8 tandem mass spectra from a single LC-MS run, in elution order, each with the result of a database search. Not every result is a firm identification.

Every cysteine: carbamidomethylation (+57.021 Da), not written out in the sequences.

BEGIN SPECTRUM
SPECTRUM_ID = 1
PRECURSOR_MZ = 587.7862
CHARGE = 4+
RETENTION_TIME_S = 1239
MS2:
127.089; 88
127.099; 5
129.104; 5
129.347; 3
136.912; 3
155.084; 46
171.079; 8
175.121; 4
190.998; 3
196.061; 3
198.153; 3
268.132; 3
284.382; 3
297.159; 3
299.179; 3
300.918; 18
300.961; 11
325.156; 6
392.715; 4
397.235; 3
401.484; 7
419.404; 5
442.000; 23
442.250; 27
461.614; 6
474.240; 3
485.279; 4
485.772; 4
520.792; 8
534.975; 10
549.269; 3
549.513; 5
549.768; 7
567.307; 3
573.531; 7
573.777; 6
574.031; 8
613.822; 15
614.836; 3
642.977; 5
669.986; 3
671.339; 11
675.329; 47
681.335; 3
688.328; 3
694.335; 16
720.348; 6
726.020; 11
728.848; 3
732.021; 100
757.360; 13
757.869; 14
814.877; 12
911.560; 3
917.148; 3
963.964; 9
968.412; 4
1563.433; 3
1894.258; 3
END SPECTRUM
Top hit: unknown

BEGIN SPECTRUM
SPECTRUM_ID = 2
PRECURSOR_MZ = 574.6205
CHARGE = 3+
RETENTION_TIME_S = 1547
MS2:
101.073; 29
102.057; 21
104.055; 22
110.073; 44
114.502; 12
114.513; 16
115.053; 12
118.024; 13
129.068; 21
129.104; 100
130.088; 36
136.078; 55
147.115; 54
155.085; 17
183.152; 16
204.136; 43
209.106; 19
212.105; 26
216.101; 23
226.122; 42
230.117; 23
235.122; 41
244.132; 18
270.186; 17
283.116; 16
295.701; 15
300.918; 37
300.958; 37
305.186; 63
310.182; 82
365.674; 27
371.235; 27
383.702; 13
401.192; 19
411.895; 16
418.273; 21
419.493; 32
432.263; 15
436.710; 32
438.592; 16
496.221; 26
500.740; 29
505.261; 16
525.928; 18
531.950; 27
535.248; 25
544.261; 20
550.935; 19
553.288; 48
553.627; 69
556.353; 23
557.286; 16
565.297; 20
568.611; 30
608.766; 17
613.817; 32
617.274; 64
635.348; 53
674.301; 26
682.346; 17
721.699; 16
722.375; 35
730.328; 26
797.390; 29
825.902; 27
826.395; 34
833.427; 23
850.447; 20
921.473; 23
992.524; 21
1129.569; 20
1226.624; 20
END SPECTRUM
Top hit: not identified

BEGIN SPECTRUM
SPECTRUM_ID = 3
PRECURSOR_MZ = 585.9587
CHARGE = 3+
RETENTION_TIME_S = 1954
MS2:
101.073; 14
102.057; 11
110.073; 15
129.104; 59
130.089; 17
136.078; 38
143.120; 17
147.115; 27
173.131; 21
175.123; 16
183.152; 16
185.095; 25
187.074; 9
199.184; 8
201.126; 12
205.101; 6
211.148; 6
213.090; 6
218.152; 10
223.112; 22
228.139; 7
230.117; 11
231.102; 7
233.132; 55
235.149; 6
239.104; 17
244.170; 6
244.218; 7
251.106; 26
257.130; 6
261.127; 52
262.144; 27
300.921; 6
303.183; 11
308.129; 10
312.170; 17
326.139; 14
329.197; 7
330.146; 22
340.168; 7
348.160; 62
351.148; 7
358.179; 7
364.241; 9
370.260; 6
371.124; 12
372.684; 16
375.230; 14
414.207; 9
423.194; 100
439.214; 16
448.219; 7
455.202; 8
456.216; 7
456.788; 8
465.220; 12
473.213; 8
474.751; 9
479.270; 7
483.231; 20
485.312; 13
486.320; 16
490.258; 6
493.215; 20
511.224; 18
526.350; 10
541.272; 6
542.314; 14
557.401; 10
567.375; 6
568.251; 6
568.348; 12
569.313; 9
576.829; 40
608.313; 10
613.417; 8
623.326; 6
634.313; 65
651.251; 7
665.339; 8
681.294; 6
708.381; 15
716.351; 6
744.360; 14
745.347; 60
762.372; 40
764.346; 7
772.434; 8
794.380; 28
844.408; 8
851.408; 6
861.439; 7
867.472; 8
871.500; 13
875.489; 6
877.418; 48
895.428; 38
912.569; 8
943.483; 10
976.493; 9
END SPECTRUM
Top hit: unknown

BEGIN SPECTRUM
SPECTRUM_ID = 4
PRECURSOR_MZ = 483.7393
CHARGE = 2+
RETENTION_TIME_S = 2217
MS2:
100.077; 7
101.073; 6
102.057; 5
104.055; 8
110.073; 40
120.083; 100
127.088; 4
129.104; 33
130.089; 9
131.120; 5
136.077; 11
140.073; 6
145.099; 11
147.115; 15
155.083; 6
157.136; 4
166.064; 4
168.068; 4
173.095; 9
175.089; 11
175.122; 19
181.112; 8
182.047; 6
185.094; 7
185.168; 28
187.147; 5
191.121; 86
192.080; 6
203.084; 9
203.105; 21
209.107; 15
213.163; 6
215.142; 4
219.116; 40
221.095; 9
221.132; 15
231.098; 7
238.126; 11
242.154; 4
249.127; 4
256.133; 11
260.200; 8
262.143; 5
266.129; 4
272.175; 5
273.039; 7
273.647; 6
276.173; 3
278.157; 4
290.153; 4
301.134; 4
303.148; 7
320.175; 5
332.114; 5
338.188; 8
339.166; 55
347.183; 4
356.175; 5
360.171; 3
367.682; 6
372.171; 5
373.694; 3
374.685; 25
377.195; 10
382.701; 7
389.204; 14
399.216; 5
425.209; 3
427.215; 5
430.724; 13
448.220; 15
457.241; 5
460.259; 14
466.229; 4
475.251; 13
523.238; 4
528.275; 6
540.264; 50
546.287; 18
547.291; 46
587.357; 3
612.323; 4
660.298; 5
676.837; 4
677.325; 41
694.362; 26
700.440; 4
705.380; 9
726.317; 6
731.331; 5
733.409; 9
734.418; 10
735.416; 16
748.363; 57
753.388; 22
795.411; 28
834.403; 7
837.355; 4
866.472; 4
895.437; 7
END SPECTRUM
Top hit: unknown

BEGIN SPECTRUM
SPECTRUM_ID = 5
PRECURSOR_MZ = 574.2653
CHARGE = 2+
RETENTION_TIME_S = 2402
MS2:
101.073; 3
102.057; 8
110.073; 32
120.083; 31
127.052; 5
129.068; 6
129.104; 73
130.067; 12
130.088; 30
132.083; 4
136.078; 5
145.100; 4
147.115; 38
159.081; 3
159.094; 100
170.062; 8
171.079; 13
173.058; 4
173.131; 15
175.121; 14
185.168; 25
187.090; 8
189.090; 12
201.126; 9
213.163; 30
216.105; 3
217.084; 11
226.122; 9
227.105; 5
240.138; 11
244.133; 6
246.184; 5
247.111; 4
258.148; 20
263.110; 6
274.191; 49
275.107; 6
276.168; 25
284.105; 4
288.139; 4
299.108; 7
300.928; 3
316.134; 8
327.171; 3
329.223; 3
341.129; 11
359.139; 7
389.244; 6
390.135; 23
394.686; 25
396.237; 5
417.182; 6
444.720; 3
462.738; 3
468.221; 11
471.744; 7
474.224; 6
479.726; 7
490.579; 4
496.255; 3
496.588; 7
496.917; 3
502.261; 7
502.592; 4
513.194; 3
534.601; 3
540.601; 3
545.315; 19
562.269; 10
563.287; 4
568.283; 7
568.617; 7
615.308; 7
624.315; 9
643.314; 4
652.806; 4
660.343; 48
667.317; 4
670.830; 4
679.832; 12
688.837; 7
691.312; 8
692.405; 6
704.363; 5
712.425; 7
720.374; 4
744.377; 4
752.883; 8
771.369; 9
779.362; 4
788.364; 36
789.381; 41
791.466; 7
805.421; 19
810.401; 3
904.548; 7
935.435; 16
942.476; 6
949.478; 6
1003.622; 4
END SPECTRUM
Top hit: no reliable match

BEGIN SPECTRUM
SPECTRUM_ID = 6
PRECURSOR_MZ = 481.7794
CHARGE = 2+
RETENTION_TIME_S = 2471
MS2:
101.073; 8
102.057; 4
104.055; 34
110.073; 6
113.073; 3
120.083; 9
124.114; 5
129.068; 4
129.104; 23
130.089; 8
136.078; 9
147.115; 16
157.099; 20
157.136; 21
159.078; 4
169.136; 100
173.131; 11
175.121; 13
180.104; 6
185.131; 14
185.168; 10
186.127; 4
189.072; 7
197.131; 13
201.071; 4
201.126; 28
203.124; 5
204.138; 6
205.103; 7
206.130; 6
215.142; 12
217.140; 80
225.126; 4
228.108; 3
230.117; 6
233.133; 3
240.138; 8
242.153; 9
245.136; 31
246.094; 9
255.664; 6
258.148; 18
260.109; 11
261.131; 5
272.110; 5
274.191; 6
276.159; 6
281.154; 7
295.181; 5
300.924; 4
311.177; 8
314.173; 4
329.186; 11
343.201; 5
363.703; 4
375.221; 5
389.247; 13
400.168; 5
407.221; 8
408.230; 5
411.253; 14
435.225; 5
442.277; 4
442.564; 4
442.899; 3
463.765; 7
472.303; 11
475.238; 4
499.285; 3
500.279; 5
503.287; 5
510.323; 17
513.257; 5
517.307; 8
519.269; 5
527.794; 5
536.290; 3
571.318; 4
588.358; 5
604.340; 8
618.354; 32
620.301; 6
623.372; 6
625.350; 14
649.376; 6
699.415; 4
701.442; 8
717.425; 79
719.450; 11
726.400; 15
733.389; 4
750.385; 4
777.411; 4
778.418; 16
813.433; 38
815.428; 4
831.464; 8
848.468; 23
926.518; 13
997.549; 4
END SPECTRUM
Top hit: LMVTQLEK with an M+1 precursor (prob. 90%)
Bonds covered: 7 of 7 | Order not shown by the fragments: none
Assigned peaks:
101.073: imm. Q
102.057: imm. E
104.055: imm. M
129.104: y1-H2O
130.089: y1-NH3
147.115: y1
217.140: a2
245.136: b2
258.148: y2-H2O
276.159: y2
311.177: VTQ-H2O internal
329.186: VTQ internal
343.201: TQL internal
389.247: y3
500.279: y4-NH3
517.307: y4
618.354: y5
699.415: y6-H2O
717.425: y6
848.468: y7
Likely co-fragmented peptide: VGTMGALSTDVHVR, 3+, precursor 481.59. Ions: b2 157.099, y1 175.121, y2 274.191, y3 411.253, y4 510.323, y5 625.350, y6 726.400, y7 813.433, y8 926.518

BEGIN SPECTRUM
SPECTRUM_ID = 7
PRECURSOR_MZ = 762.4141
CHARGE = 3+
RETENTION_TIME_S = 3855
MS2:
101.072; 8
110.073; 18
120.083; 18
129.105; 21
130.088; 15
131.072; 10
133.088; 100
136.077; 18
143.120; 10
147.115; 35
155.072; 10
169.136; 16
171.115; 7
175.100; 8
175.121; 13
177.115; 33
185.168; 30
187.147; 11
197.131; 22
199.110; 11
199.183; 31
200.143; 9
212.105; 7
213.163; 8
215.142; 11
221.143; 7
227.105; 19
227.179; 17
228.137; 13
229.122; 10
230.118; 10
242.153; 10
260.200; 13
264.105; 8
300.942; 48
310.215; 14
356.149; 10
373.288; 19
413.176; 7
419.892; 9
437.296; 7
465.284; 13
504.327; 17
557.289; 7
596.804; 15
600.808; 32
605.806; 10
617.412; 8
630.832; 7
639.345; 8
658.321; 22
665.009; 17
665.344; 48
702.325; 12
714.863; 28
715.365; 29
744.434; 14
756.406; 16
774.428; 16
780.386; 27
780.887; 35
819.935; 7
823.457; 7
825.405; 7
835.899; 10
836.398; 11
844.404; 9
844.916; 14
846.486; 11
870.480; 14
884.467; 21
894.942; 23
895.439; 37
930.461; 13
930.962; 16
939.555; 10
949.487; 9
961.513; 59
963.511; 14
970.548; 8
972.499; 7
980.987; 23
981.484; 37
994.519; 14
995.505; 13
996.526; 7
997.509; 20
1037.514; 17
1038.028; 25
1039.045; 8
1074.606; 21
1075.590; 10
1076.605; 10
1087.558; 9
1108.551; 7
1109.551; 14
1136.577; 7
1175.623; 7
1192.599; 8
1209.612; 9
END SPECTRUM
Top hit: not identified

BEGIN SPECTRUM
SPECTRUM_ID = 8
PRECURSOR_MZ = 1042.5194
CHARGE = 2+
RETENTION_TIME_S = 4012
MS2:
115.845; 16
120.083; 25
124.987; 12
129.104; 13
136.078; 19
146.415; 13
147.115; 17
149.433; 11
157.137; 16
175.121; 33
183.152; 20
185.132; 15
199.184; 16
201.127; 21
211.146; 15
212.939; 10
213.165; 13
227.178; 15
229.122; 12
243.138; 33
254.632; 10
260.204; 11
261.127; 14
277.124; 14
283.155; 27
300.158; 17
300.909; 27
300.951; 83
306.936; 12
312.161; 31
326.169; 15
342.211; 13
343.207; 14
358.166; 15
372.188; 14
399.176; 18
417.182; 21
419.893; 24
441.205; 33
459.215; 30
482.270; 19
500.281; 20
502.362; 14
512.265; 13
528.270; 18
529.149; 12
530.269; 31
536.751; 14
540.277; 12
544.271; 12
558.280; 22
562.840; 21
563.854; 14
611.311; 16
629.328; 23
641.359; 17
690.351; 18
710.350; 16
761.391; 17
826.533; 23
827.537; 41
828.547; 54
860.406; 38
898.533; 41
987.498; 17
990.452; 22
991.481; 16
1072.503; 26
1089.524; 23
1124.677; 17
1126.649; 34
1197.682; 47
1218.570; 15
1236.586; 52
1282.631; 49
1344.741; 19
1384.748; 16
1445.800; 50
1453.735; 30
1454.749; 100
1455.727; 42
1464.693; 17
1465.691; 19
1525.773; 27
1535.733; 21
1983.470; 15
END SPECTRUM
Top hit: not identified

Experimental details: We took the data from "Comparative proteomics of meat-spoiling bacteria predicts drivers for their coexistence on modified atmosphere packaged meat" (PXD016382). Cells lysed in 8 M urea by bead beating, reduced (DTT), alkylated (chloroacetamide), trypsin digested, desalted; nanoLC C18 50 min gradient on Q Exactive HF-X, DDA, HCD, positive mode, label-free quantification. The protein sample was treated with trypsin for digestion. Spectra from Q Exactive HF-X, fragmentation method HCD.